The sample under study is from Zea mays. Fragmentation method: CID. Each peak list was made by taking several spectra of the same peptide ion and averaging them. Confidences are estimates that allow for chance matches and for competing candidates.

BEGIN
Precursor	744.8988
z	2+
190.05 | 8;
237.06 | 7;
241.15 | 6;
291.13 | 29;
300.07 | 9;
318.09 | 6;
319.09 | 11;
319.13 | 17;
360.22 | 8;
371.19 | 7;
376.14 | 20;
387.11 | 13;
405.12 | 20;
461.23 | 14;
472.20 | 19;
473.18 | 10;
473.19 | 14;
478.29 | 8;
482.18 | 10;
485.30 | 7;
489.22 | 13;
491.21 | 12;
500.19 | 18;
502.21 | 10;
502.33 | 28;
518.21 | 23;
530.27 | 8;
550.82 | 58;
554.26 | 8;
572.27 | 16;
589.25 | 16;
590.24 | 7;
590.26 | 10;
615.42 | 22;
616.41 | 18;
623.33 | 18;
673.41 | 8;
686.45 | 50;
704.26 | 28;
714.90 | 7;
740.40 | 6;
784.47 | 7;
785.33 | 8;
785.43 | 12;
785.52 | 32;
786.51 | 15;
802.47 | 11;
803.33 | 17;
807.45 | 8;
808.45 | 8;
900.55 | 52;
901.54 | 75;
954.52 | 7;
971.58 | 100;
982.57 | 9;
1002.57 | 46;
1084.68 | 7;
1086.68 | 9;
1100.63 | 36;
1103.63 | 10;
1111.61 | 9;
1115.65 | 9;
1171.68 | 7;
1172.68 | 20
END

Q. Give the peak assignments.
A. b3-H2O+ at 300.07, b3+ at 318.09, b4-H2O+ at 387.11, b4+ at 405.12, y4-NH3+ at 485.30, b5-H2O+ at 500.19, y4+ at 502.33, b5+ at 518.21, b6+ at 589.25, y5+ at 615.42, y5+ isotope at 616.41, y6+ at 686.45, b7+ at 704.26, b8-H2O+ at 785.33, y7+ at 785.52, y7+ isotope at 786.51, b8+ at 803.33, y8+ at 900.55, y9-NH3+ at 954.52, y9+ at 971.58, y10+ at 1084.68, y11+ at 1171.68

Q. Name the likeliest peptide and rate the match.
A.
1. DSDSLADVALTIIR	0.99